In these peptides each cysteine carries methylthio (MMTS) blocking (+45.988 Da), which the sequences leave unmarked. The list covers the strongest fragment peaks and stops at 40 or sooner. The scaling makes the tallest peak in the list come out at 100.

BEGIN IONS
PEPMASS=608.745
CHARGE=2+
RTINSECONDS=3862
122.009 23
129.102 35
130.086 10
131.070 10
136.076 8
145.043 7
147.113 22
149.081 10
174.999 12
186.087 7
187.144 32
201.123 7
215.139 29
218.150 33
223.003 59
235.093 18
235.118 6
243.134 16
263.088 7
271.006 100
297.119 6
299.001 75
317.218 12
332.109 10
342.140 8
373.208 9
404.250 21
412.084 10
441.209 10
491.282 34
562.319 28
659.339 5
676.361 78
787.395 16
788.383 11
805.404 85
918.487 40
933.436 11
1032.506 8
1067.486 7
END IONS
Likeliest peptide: CCLENASSVAK
Probability: 0.99
Modifications: only the fixed ones; Calculated mass: 1215.4756 Da; Neutral mass: 1215.475 Da; Order taken from the database: none
Matched peaks:
122.009,a1
129.102,y1-H2O
130.086,y1-NH3
147.113,y1
186.087,internal NA
201.123,y2-NH3
215.139,internal LE-CO
218.150,y2
235.093,internal CL-CO
243.134,internal LE
263.088,internal CL
271.006,a2
299.001,b2
317.218,y3
404.250,y4
412.084,b3
491.282,y5
562.319,y6
659.339,y7-NH3
676.361,y7
787.395,y8-H2O
788.383,y8-NH3
805.404,y8
918.487,y9
1067.486,y10

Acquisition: The sample was prepared from Marchantia polymorpha. Protease used: trypsin. Data were collected with HCD fragmentation on Orbitrap Exploris 480.